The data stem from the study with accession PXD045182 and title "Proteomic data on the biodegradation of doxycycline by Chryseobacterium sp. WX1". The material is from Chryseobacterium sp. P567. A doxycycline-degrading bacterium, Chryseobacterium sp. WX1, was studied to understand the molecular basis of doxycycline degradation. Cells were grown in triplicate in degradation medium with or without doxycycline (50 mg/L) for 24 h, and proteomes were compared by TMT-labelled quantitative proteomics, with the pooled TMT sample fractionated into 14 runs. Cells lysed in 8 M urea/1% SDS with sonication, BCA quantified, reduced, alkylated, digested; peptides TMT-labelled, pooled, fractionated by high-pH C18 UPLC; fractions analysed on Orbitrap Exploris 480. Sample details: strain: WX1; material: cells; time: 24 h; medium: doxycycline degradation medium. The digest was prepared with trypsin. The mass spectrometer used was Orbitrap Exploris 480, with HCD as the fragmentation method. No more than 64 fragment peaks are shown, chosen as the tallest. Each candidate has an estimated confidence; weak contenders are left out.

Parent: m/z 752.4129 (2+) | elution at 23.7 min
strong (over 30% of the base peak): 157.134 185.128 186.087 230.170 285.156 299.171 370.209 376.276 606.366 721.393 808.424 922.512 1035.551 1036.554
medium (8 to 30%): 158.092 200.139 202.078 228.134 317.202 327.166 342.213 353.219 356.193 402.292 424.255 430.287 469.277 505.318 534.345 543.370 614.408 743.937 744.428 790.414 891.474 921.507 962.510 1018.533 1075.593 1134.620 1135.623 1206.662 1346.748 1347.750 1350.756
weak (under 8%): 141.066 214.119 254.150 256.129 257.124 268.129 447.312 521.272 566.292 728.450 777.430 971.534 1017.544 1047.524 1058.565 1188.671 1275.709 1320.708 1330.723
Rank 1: AINAVNLSDTEK(+229.16)
Match probability: 99%
Modified residues: a TMT 6/10/11-plex tag on K12
Monoisotopic mass: 1502.8143 Da
Matched intensity: 64%
Cleavages seen: 10 of 11
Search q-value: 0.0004
Protein match: Enoyl-CoA hydratase (EU348_13070, A0A411DNW8)
Position in protein: 211-222
Neutral mass: 1502.811 Da
Residues the ladder does not order: A1-I2
Matched peaks:
a2: 157.134
NA-CO internal: 158.092
b2: 185.128
NA internal: 186.087
IN-CO internal: 200.139
VN internal: 214.119
IN internal: 228.134
cleaved tag: 230.170
NAV internal: 285.156
b3: 299.171
a4: 342.213
b4: 370.209
y1: 376.276
b5: 469.277
y2: 505.318
b6-NH3: 566.292
y3: 606.366
y4: 721.393
y5-H2O: 790.414
y5: 808.424
y6: 921.507
y6 iso1: 922.512
y7-H2O: 1017.544
y7-NH3: 1018.533
y7: 1035.551
y8: 1134.620